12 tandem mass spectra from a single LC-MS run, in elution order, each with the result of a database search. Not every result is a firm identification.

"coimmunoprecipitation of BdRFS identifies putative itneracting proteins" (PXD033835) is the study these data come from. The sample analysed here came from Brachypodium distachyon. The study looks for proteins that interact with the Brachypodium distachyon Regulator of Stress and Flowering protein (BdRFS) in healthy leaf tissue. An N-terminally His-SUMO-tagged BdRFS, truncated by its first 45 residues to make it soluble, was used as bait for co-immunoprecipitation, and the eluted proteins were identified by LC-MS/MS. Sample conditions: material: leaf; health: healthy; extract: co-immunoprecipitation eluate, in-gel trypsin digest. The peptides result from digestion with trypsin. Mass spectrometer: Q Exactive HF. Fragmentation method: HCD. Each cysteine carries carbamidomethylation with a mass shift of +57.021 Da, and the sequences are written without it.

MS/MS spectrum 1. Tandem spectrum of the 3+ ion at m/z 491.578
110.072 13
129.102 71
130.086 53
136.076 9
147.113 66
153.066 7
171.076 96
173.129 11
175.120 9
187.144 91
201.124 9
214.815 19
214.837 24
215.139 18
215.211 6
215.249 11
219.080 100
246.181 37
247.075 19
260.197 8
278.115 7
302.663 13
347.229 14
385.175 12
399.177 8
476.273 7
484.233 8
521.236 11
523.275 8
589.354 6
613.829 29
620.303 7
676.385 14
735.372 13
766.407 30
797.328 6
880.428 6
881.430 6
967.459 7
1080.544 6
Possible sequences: {"DMAERGHSLESIK": "99%"}
Order not fixed by the main ion series: D1-M2, A3-H7
Labelled peaks: imm H 110.072, y1-H2O+ 129.102, y1-NH3+ 130.086, y1+ 147.113, a2+ 219.080, b2+ 247.075, y2+ 260.197, y3+ 347.229, b7++ 399.177, y4+ 476.273, y5+ 589.354, y11++ 613.829, y6+ 676.385, b7+ 797.328

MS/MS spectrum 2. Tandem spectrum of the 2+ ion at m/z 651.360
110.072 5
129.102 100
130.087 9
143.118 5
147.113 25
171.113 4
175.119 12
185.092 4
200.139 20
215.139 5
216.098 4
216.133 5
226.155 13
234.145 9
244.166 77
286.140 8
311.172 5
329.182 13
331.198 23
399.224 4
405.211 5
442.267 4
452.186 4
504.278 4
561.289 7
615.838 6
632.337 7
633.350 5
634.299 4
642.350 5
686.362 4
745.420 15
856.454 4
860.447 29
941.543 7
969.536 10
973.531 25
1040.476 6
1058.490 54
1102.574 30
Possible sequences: {"AKEIDLQVTER": "99%"}
Order not fixed by the main ion series: T9-E10
Labelled peaks: y1+ 175.119, b2+ 200.139, b3-H2O+ 311.172, b3+ 329.182, y3+ 405.211, b4+ 442.267, y4+ 504.278, y10++ 615.838, y5+ 632.337, precursor-H2O++ 642.350, y6+ 745.420, y7+ 860.447, y8+ 973.531, y9+ 1102.574

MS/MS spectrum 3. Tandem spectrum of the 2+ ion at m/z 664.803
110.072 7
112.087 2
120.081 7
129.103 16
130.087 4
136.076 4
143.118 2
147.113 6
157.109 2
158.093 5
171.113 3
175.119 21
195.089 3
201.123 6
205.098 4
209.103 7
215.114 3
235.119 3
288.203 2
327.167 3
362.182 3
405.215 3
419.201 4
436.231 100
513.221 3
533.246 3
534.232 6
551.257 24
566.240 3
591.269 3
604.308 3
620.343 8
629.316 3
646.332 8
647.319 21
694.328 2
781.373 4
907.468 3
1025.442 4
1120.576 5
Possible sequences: {"FGVDESKMMER": "99%"}
Order not fixed by the main ion series: V3-E5
Labelled peaks: imm R-NH3 112.087, imm F 120.081, y1-H2O+ 157.109, y1-NH3+ 158.093, y1+ 175.119, b2+ 205.098, b9++ 513.221, y4+ 566.240, y10++ 591.269, y5+ 694.328, y6+ 781.373, b9+ 1025.442

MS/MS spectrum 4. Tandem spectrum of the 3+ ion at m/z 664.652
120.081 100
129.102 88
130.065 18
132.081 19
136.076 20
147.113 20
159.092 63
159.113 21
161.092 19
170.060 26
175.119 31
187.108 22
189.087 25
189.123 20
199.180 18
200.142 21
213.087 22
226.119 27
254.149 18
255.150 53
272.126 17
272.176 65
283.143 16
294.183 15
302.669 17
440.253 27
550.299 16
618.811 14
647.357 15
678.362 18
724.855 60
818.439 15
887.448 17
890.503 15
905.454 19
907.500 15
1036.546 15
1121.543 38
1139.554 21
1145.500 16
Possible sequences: {"WLEDPDAEETKQFVER": "90%"}
Order not fixed by the main ion series: W1-D4, P5-D6, A7-E8, T10-K11, F13-E15
Labelled peaks: imm F 120.081, imm W 159.092, y1+ 175.119, a2+ 272.176, y4+ 550.299, y10++ 618.811, y5+ 678.362, y12++ 724.855, y7+ 907.500, y8+ 1036.546

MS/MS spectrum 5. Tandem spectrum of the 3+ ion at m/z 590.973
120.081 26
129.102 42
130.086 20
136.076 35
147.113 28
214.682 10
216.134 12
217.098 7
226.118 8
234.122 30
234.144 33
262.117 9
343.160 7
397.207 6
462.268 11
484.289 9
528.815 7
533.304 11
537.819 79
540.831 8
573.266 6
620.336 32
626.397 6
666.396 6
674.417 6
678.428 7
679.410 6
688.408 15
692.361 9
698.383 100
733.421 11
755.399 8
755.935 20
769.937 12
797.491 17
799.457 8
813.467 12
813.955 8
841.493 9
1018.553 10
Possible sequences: {"NFFSEKGEVLSATVSR": "90%"}
Order not fixed by the main ion series: N1-F2, F3-K6, G7-V9, T13-R16
Labelled peaks: imm F 120.081, a2+ 234.122, b2+ 262.117, y4+ 462.268, y5+ 533.304, y6+ 620.336, y7+ 733.421, y14++ 755.399, y10+ 1018.553

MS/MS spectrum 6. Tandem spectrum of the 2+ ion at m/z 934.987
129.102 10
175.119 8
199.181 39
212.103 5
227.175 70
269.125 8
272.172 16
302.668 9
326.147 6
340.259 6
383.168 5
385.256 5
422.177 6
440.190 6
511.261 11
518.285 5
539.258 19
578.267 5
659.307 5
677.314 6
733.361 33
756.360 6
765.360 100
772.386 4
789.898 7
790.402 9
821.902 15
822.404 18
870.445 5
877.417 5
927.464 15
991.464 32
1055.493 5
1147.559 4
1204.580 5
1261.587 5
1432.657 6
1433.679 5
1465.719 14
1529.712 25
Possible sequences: {"LILPGGGGGGVGGGGSSGM[+15.9949]LPR": "99%"}
Order not fixed by the main ion series: G10-V11, G14-M19
Labelled peaks: y1+ 175.119, a2+ 199.181, int PGG 212.103, b2+ 227.175, int PGGG 269.125, y2+ 272.172, int PGGGG 326.147, b3+ 340.259, int PGGGGG 383.168, y3+ 385.256, y19-CH4SO++ 733.361, y19-H2O++ 756.360, y19++ 765.360, y20-CH4SO++ 789.898, y20-CH4SO++ isotope 790.402, y20++ 821.902, y20++ isotope 822.404, y10-CH4SO+ 870.445, y9+ 877.417, y11-CH4SO+ 927.464, y11+ 991.464, y13+ 1147.559, y14+ 1204.580, y15+ 1261.587, y18+ 1432.657, y19-CH4SO+ 1465.719, y19+ 1529.712

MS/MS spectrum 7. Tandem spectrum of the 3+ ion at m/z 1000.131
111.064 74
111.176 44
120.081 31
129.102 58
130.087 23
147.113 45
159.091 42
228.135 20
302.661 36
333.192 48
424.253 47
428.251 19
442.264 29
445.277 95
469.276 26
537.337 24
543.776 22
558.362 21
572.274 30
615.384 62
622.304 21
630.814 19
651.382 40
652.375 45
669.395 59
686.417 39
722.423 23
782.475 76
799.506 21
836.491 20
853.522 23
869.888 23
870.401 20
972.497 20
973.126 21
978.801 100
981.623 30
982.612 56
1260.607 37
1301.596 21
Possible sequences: {"VGFVFREHNSSPGYYDGRYWTM[+15.9949]WK": "85%"}
Order not fixed by the main ion series: V1-H8, P12-D16, G17-M22
Labelled peaks: imm F 120.081, a2+ 129.102, y1-NH3+ 130.087, y1+ 147.113, imm W 159.091, y2+ 333.192, b9++ 543.776, y8++ 572.274, b11-NH3++ 622.304, b11++ 630.814, y13++ 869.888, b8+ 972.497, precursor-CH4SO+++ 978.801, b11+ 1260.607

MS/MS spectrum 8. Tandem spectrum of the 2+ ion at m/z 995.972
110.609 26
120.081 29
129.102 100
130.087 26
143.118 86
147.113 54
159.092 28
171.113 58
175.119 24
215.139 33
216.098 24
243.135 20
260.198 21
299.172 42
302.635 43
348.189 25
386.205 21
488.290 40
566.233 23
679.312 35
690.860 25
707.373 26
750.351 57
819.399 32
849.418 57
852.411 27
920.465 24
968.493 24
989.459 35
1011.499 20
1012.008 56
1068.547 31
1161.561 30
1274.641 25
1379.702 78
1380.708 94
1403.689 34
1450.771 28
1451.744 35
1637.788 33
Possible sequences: {"SDGNTIELTAHGFCPMLK": "90%"}
Order not fixed by the main ion series: S1-I6, T9-A10, G12-C14, P15-M16
Labelled peaks: imm F 120.081, y1-H2O+ 129.102, y1-NH3+ 130.087, y1+ 147.113, y2+ 260.198, y4+ 488.290, y7+ 852.411, y8+ 989.459, y10+ 1161.561, y11+ 1274.641, y12+ 1403.689
Looks chimeric with: AVQSM[+15.9949]TTLISGLQGEAPSGFAGRPYVGGSK, charge 3, m/z 994.85; its peaks: b2+ 171.113, b3+ 299.172, y4+ 348.189, b4+ 386.205, y7+ 707.373, y14+ 1379.702

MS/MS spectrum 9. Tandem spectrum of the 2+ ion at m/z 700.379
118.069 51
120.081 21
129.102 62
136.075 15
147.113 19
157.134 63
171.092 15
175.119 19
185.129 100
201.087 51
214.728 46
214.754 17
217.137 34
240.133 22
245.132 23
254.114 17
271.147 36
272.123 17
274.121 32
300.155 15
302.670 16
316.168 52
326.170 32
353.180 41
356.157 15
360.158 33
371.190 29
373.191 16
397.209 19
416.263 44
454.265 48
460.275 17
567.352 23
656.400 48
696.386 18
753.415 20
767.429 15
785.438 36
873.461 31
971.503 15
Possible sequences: {"ALMLDAPVEKIEA": "90%"}
Order not fixed by the main ion series: A1-L2, D5-A6, P7-E9, K10-A13
Labelled peaks: a2+ 157.134, b2+ 185.129, y2-H2O+ 201.087, int LDA 300.155, b3+ 316.168, int PVE 326.170, int MLD 360.158, int LDAP 397.209, int PVEK 454.265, y4+ 460.275, int PVEKI 567.352, y7-H2O+ 767.429, y7+ 785.438, y9+ 971.503

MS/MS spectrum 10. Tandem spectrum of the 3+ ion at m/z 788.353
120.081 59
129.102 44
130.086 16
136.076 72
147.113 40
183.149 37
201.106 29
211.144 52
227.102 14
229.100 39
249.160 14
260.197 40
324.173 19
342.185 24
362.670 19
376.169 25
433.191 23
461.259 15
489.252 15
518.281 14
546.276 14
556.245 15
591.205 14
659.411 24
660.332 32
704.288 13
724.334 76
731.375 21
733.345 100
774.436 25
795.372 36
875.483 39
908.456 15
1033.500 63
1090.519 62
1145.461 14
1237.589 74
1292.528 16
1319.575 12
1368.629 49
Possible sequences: {"KYDFDNTM[+15.9949]GGFYIAPAFM[+15.9949]DK": "90%"}
Order not fixed by the main ion series: K1-G10, P15-A16, F17-D19
Labelled peaks: imm F 120.081, y1-H2O+ 129.102, y1-NH3+ 130.086, imm Y 136.076, y1+ 147.113, y6++ 362.670, y4+ 556.245, y6-CH4SO+ 660.332, y6+ 724.334, y7-CH4SO+ 731.375, y7+ 795.372, y8+ 908.456, b10+ 1145.461, b11+ 1292.528

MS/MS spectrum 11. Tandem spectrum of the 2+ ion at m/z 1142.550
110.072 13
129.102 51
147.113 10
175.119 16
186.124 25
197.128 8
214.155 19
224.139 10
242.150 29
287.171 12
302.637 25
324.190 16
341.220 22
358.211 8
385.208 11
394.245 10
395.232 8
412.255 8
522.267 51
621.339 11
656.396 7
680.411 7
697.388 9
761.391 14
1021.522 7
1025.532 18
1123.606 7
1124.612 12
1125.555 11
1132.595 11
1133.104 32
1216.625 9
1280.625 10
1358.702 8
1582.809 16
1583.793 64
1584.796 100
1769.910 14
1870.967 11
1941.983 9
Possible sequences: {"VGLDVFEDEPYMKPGLAEM[+15.9949]K": "60%"}
Labelled peaks: a2+ 129.102, y1+ 147.113, b4+ 385.208, y7-CH4SO+ 697.388, y7+ 761.391, y11+ 1280.625

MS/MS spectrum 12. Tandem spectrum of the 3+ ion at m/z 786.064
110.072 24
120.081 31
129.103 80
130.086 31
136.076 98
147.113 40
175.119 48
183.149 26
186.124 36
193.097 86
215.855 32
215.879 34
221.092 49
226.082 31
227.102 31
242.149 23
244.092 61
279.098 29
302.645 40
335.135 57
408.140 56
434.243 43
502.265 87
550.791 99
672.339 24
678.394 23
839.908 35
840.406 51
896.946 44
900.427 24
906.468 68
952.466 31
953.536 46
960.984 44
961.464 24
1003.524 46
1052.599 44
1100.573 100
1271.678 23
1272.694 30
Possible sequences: {"ENLPPSLTSTSEPPPLFDGTTR": "90%"}
Order not fixed by the main ion series: E1-N2, L3-E12, P15-T21
Labelled peaks: imm F 120.081, y1+ 175.119, b2-H2O+ 226.082, b2+ 244.092, y9++ 502.265, y10++ 550.791, y8+ 906.468, y9+ 1003.524, y10+ 1100.573